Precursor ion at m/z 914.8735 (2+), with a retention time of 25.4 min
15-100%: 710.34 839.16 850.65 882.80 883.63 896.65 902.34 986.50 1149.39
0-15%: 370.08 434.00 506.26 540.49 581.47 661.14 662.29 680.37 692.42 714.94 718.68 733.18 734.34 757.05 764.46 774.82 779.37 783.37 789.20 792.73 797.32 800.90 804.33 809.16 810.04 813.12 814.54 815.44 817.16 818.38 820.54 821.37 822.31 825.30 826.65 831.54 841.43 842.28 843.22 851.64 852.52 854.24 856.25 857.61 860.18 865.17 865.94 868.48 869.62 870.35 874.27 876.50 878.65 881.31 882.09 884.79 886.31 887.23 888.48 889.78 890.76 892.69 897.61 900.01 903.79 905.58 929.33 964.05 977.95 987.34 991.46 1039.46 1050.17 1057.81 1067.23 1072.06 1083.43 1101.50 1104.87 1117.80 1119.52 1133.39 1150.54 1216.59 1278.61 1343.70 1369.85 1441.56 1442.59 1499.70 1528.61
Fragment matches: 506.26 is y4, 710.34 is y6, 839.16 is y7, 986.50 is y8, 1149.39 is y9, 1278.61 is y10, 1441.56 is y11, 1528.61 is y12, 680.37 is b7, 1119.52 is b10, 692.42 is y6-H2O, 821.37 is y7-H2O, 662.29 is b7-H2O, 825.30 is b8-H2O, 1101.50 is b10-H2O, 822.31 is y7-NH3 or y14²⁺, 987.34 is y8 M+1, 1150.54 is y9 M+1, 1442.59 is y11 M+1
Call: VSGGSYEYFEGM(ox)DM(ox)PK - almost certain, 99%
PTMs: oxidation on M12 and oxidation on M14
Elemental formula: C79H113N17O29S2
Monoisotopic mass: 1827.7332 Da
Precursor mass error: -0.4 ppm
Share of listed intensity explained: 25%
Backbone bonds with an ion: 8 of 15
Precursor neutral mass: 1827.732 Da

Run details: Cleaved with trypsin. Mass spectrometer LTQ Orbitrap Elite, fragmentation CID. Fragment tolerance: 0.5 m/z.